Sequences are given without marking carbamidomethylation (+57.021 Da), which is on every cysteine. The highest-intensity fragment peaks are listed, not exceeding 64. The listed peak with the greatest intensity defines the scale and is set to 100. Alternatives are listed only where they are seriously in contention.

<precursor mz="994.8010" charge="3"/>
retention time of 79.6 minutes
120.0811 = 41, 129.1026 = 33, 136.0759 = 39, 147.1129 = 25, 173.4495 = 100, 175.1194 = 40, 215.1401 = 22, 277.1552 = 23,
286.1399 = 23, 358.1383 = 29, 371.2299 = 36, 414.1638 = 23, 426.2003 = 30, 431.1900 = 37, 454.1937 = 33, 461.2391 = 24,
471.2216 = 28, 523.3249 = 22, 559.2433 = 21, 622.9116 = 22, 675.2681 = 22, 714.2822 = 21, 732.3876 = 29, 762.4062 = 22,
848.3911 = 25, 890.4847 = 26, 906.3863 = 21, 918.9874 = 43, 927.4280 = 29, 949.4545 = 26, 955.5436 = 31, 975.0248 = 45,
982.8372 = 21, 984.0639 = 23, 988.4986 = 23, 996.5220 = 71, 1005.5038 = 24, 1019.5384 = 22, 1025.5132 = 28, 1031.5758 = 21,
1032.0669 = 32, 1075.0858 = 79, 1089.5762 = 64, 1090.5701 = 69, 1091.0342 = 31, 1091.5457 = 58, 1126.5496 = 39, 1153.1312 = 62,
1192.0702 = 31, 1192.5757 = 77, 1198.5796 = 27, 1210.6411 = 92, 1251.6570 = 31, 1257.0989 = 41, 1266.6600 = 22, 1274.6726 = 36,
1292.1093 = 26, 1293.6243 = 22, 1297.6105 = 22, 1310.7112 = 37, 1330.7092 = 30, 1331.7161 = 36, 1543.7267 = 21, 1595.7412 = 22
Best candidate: LGDNAEMAMIELVDFNENMLEAAGEKK
Est. probability: 0.90
Elemental formula: C126H204N32O45S3; Theoretical neutral mass: 2981.3820 Da; Mass error: -0.3 ppm; Intensity explained: 23%; Residues whose order the peaks leave open: L1-D3, I10-V13, D14-L20, E21-K26
Assigned peaks: y1 = 147.11; y7 = 732.39; y14 = 1595.74; y18^2 = 1025.51; y19^2 = 1091.03; y20^2 = 1126.55; y21^2 = 1192.07; y23^2 = 1292.11; b3 = 286.14; b5 = 471.22; y1-H2O = 129.10; b5-NH3 = 454.19; b7-NH3 = 714.28; internal-NEN = 358.14; immonium F = 120.08; y21^2 isotope = 1192.58

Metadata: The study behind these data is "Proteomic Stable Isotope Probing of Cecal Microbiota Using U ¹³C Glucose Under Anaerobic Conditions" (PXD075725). Sample conditions: organism: mouse cecal microbiota; treatment: 100% U-13C glucose labelling; medium: deoxygenated M9 medium with 0.3 g/L sodium thioglycolate; setting: anaerobic incubation. The peptides come from proteins digested with trypsin. Tandem mass spectra were obtained on Orbitrap Fusion Lumos by means of HCD fragmentation.